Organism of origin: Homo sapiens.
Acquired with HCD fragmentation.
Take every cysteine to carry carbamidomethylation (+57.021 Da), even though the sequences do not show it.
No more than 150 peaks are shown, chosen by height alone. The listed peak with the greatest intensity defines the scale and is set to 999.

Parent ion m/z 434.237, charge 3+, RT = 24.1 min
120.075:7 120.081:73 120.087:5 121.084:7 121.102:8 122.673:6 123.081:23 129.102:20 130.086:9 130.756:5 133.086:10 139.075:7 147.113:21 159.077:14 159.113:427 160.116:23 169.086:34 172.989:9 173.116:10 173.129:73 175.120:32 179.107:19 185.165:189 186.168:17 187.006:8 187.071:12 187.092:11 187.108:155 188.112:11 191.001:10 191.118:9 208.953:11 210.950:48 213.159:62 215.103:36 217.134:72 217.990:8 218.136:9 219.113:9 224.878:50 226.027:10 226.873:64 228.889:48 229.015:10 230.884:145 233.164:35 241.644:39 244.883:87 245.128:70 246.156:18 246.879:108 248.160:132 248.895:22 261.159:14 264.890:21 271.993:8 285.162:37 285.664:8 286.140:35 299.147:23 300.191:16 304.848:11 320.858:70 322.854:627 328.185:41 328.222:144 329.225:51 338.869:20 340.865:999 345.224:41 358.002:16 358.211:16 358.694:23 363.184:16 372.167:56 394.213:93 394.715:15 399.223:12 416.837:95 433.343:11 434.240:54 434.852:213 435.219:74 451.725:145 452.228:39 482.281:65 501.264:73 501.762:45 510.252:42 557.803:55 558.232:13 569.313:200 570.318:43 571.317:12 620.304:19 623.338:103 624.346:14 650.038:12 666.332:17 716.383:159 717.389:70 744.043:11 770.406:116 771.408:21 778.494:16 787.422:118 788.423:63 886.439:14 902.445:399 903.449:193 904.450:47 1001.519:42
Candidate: SVLVDAFSHVAR (confident)
Matched intensity: 41% | Source protein: Regulation of nuclear pre-mRNA domain-containing protein 1B (RPRD1B, Q9NQG5) | Residues: 83-94 | Neutral mass: 1299.689 Da | Residues the ladder does not order: S1-V2
Peak assignments: [(175.120, "y1"), (246.156, "y2"), (345.224, "y3"), (173.116, "y3++"), (482.281, "y4"), (241.644, "y4++"), (569.313, "y5"), (285.162, "y5++"), (716.383, "y6"), (358.694, "y6++"), (787.422, "y7"), (394.213, "y7++"), (902.445, "y8"), (451.725, "y8++"), (1001.519, "y9"), (501.264, "y9++"), (557.803, "y10++"), (187.108, "b2"), (300.191, "b3"), (159.113, "a2"), (434.240, "p+++"), (286.140, "internal-VDA"), (328.185, "internal-LVD"), (372.167, "internal-FSH"), (399.223, "internal-LVDA"), (120.081, "immonium F"), (121.084, "immonium F M+1"), (160.116, "a2 M+1"), (188.112, "b2 M+1"), (285.664, "y5++ M+1"), (394.715, "y7++ M+1"), (452.228, "y8++ M+1"), (501.762, "y9++ M+1"), (570.318, "y5 M+1"), (571.317, "y5 M+2"), (717.389, "y6 M+1"), (788.423, "y7 M+1"), (903.449, "y8 M+1"), (904.450, "y8 M+2")]